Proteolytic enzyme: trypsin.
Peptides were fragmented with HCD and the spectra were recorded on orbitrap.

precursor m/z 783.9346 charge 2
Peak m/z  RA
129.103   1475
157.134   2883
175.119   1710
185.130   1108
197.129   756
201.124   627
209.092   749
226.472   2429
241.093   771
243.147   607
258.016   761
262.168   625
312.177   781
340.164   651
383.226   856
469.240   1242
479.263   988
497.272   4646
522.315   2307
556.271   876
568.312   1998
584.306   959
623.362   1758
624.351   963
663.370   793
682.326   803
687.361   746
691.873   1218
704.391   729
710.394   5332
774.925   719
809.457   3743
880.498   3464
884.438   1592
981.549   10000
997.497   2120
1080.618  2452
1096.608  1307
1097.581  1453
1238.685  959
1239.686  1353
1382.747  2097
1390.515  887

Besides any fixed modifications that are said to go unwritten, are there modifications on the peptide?
No reportable modification.

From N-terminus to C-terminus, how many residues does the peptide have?
It contains 16 residues.

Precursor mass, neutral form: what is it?
1565.855 Da, i.e. (m/z − 1.00728) × 2.

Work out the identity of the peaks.
175.12 is y1 +R, 312.18 is y2 +H, 522.32 is y4 +PI, 623.36 is y5 +T, 710.39 is y6 +S, 809.46 is y7 +V, 880.50 is y8 +A, 981.55 is y9 +T, 1080.62 is y10 +V, 1238.69 is y12 +GT, 663.37 is y13++ +S, 1382.75 is y14 +G, 691.87 is y14++, 185.13 is b2 +AI, 687.36 is b8, 469.24 is b6-H2O, 568.31 is b7-H2O, 157.13 is a2, 774.93 is parent-H2O++, 201.12 is internal TV, 1239.69 is y12 isotope

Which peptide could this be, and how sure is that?
1. AIGSGTVTAVSTPIHR (confidence 0.99)